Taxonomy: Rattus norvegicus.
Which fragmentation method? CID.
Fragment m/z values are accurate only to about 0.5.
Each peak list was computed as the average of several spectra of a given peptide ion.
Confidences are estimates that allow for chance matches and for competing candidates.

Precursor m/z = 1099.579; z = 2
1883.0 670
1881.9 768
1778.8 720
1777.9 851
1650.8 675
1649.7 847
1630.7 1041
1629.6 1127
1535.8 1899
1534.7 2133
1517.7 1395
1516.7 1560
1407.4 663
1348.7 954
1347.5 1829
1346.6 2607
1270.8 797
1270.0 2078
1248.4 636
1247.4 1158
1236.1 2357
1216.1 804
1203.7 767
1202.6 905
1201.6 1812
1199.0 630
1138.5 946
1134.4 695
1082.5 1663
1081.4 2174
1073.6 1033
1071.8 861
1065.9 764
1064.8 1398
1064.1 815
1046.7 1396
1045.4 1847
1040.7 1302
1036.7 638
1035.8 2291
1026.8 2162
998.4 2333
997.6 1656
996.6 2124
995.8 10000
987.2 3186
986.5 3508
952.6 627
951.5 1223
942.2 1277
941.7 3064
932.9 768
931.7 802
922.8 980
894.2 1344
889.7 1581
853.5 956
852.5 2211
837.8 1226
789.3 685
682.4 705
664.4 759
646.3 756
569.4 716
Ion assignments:
569.4  y5
682.4  y6 +L
852.5  y8 +GL
951.5  y9 +V
1201.6  y11 +HL
1534.7  y13 +WF
1649.7  y14 +D
1777.9  y15 +K
889.7  y15^2
995.8  y17^2 +PD
1064.1  y18^2 +H
1134.4  b9
1247.4  b10 +L
1346.6  b11 +V
1516.7  b13 +GL
1629.6  b14 +L
1881.9  b16 +HD
941.7  b16^2
986.5  y17-18^2
646.3  b6-18
853.5  y8+i
952.6  y9+i
1202.6  y11+i
1248.4  b10+i
1347.5  b11+i
1517.7  b13+i
1535.8  y13+i
1630.7  b14+i
1650.8  y14+i
1778.8  y15+i
1883.0  b16+i
Sequence: AHPDKDWFHLVGLLHDLGK
Estimated confidence: 99%
Modifications: none | Formula: C103H152N28O26 | Share of listed intensity explained: 53% | Protein match: Inositol oxygenase (Miox, Q9QXN4) | Residues: 109-127 | Order taken from the database: P3-D4, W7-F8, G12-L13, H15-D16, L17-K19